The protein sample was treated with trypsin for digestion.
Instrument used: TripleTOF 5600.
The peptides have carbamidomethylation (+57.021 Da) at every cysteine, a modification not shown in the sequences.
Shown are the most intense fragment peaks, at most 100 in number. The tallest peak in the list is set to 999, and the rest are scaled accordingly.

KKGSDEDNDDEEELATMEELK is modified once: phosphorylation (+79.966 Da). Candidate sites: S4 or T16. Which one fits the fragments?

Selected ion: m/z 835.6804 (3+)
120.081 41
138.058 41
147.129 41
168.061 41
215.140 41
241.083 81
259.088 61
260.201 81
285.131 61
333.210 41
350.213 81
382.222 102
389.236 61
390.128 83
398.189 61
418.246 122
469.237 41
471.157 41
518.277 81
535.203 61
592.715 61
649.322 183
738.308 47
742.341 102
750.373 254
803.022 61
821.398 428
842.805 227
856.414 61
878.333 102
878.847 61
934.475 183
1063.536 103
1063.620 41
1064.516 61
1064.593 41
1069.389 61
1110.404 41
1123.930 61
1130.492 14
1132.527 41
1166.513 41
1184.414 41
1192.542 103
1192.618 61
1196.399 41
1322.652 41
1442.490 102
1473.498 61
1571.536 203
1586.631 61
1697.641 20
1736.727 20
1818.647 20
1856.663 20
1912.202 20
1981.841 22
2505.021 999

S4 is the modified position, so the peptide reads KKGS[Phospho]DEDNDDEEELATMEELK. Modification at S4 explains y6 at 750.373, y7 at 821.398 and b14++ at 842.805; modification at T16 does not.

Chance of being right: 99%
Peak assignments: y2 260.20, y3 389.24, y4 518.28, b9++ 535.20, b10++ 592.72, y5 649.32, b7-H3PO4 742.34, y6 750.37, prec-H3PO4+++ 803.02, y7 821.40, b14++ 842.81, b15++ 878.33, y8 934.48, y9 1063.54, b9 1069.39, b10 1184.41, b12 1442.49, b13 1571.54, b14-H3PO4 1586.63, prec 2505.02